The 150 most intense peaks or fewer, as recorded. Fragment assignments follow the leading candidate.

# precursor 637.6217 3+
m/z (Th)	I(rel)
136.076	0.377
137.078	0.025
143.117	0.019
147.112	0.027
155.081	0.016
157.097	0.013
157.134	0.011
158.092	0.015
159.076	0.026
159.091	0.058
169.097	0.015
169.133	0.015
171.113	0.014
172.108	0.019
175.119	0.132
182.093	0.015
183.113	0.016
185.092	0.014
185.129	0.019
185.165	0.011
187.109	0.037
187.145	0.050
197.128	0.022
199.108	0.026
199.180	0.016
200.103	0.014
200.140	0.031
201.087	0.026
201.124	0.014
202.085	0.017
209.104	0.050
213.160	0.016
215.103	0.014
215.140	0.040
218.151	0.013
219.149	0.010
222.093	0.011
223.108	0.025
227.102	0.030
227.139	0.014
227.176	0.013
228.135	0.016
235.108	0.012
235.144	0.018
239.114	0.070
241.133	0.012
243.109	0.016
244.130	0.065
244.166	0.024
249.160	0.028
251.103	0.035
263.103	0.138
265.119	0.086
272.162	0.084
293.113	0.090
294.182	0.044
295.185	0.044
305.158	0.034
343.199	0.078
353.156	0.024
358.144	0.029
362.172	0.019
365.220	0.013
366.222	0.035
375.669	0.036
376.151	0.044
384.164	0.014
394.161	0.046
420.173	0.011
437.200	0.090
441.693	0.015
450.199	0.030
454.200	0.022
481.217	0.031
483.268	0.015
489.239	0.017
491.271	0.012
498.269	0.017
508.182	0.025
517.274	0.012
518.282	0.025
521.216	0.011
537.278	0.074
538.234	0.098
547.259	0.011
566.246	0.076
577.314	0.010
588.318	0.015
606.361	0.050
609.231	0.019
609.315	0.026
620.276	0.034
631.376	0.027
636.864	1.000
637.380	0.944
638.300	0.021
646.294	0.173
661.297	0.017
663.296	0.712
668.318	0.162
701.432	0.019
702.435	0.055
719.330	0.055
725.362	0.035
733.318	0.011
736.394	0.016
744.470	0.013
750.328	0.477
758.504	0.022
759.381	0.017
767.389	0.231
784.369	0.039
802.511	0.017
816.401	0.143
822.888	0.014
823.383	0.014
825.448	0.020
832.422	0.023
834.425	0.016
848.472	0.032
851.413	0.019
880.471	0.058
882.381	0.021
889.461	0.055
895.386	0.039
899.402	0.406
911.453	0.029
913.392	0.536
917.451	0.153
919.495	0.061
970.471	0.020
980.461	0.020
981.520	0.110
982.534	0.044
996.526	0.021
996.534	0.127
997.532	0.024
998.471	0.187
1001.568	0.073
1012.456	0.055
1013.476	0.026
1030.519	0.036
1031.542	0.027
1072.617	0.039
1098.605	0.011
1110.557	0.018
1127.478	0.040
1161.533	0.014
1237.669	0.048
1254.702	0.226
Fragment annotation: 175.119 is y1 +R, 437.200 is y3 +MM, 566.246 is y4 +E, 663.296 is y5 +P, 750.328 is y6 +S, 375.669 is y6++, 913.392 is y7 +Y, 1012.456 is y8 +V, 1127.478 is y9 +D, 239.114 is b2 +TH, 353.156 is b3 +N, 481.217 is b4 +Q, 538.234 is b5 +G, 784.369 is b7 +VF, 899.402 is b8 +D, 450.199 is b8++, 998.471 is b9 +V, 1161.533 is b10 +Y, 158.092 is y1-NH3, 420.173 is y3-NH3, 895.386 is y7-H2O, 521.216 is b5-NH3, 620.276 is b6-NH3, 882.381 is b8-NH3, 441.693 is b8-NH3++, 980.461 is b9-H2O, 970.471 is a9, 157.097 is int(GV), 185.092 is int(SP), 187.109 is int(DV-CO), 199.108 is int(PE-CO), 215.103 is int(DV), 223.108 is int(YS-CO), 227.102 is int(PE), 235.108 is int(FD-CO), 243.109 is int(NQ), 251.103 is int(YS), 263.103 is int(FD), 358.144 is int(PEM), 362.172 is int(VFD), 136.076 is imm. Y, 137.078 is imm. Y isotope, 1013.476 is y8 isotope
Potential peptides:
#1 THNQGVFDVYSPEMMR - 99%
Mods: none
Monoisotopic mass: 1909.8451 Da
Precursor mass error: -1.0 ppm
Intensity explained: 40%
Bond coverage: 12 of 15
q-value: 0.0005
Neutral mass: 1909.843 Da
Order not shown by the fragments: T1-H2, V6-F7

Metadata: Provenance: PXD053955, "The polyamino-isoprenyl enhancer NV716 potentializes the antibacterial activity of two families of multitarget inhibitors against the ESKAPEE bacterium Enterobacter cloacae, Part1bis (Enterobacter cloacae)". Sample: Enterobacter cloacae. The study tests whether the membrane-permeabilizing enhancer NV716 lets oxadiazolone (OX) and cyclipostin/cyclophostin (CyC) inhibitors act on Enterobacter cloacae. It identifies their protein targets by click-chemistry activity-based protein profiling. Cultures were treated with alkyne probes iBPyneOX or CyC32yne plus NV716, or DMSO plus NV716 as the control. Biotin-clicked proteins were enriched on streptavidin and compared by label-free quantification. Sample details: strain: ATCC 23355; material: cell lysate; extract: streptavidin enrichment of click-labelled proteins. Proteins were cut into peptides with trypsin. The measurements were made on Q Exactive Plus. Fragment m/z values are singly charged equivalents where a charge could be assigned, and as recorded otherwise.